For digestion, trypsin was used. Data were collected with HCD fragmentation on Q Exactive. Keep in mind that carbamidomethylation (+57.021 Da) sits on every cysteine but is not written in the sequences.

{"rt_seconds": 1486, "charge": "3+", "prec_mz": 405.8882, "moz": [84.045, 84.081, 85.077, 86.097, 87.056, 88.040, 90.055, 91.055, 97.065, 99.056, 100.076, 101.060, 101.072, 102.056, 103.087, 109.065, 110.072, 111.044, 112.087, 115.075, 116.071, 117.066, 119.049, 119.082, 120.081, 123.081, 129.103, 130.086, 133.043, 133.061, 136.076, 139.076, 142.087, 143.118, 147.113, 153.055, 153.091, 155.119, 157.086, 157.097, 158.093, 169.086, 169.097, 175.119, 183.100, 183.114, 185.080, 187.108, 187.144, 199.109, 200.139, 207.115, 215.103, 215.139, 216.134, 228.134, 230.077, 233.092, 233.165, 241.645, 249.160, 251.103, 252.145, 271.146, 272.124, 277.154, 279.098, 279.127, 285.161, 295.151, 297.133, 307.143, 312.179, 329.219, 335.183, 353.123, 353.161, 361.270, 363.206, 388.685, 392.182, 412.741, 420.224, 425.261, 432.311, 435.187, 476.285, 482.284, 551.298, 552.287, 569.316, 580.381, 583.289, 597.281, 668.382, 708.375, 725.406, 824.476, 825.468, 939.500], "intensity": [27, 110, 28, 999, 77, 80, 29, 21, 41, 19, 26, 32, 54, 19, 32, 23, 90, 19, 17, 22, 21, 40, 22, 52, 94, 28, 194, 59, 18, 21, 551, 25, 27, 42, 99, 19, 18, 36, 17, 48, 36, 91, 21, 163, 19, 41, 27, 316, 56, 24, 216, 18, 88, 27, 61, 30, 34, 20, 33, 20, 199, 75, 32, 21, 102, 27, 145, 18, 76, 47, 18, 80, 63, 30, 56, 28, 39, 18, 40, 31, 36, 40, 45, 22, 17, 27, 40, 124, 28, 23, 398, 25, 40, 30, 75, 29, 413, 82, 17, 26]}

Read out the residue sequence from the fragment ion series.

For the precursor at m/z 405.8882 in charge state 3+, the neutral mass is 1214.643 Da.

The y series is read from the C-terminus and starts from water plus a proton (19.018):
y1 175.119: +156.101 = R
y2 312.179: +137.060 = H
y3 425.261: +113.082 = L/I
y4 482.284: +57.023 = G
y5 569.316: +87.032 = S
y6 668.382: +99.066 = V
y7 725.406: +57.024 = G
y8 824.476: +99.070 = V
y9 939.500: +115.024 = D
Subtract the last y ion from the whole peptide (MH+): 276.15 = a gap (could be L/I + Y, in either order)

b ladder (N-terminus first), start = proton (1.007):
b2 277.154: +276.147 = a gap (could be L/I + Y, in either order)
b3 392.182: +115.028 = D

Putting the steps together: [gap 276.147]DVGVSGLHR. This is not a full sequence. Mass does not tell L from I, so L stands for either.

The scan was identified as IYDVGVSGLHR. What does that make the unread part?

276.147: IY, 276.147 by calculation
The whole peptide comes to 1214.641 Da, against 1214.643 measured.

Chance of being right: 0.99
Interpreted peaks: imm. L/I at 86.097, imm. D at 88.040, imm. H at 110.072, imm. R-NH3 at 112.087, VG-CO internal at 129.103, imm. Y at 136.076, VG internal at 157.097, y1-NH3 at 158.093, VS-H2O internal at 169.097, y1 at 175.119, VS internal at 187.108, DV internal at 215.103, y4^2+ at 241.645, a2 at 249.160, YD-CO internal at 251.103, DVG internal at 272.124, b2 at 277.154, YD internal at 279.098, y5^2+ at 285.161, y2-NH3 at 295.151, y2 at 312.179, y7^2+ at 363.206, b3 at 392.182, y8^2+ at 412.741, y3 at 425.261, YDVG internal at 435.187, y4 at 482.284, y5-NH3 at 552.287, y5 at 569.316, y6 at 668.382, y7-NH3 at 708.375, y7 at 725.406, y8 at 824.476, y9 at 939.500